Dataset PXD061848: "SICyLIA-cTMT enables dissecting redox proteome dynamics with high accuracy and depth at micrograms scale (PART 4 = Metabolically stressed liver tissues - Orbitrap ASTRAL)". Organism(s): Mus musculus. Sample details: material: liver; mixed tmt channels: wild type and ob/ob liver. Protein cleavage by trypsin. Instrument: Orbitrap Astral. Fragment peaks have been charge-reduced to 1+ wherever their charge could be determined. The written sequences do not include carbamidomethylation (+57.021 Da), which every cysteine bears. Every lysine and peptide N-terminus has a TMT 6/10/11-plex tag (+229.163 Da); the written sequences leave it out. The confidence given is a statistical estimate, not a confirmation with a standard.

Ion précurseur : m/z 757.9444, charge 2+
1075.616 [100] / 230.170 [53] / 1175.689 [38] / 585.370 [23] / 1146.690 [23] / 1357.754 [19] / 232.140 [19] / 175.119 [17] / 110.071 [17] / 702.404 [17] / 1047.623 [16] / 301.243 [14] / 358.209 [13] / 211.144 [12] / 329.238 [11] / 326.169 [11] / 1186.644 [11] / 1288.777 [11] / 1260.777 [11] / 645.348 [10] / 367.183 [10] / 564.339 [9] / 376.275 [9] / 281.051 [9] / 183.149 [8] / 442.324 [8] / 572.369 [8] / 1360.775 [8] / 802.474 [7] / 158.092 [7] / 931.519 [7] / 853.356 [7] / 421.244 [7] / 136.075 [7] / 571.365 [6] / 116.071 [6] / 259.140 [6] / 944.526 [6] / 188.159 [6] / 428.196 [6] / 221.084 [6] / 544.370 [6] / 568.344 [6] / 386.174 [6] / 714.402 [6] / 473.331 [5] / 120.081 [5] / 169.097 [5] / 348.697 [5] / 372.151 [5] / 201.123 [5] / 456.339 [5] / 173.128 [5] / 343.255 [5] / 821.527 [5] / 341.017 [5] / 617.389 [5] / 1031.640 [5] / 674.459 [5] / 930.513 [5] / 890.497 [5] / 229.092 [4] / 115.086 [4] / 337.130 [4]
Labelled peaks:
mz,ion
158.092,y1-NH3
175.119,y1
230.170,cleaved tag
259.140,y2-NH3
301.243,a1
326.169,int(VEP)
329.238,b1
358.209,y3-NH3
442.324,b2
568.344,y5-NH3
571.365,b3
585.370,y5
702.404,b4
930.513,b6
944.526,y8
1186.644,y10
Ranking:
* VLEMVEPLVTR (confidence 0.99)
Molecular formula: C65[13C]4H120N15[15N]O19S
Precursor mass error: +0.1 ppm
Intensity explained: 30%
Backbone bonds with an ion: 6 of 10
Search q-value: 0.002
From protein: Apolipoprotein C-IV (Apoc4, Q61268)
Position in protein: 51-61
Protein's organism: Mus musculus
Neutral mass: 1513.874 Da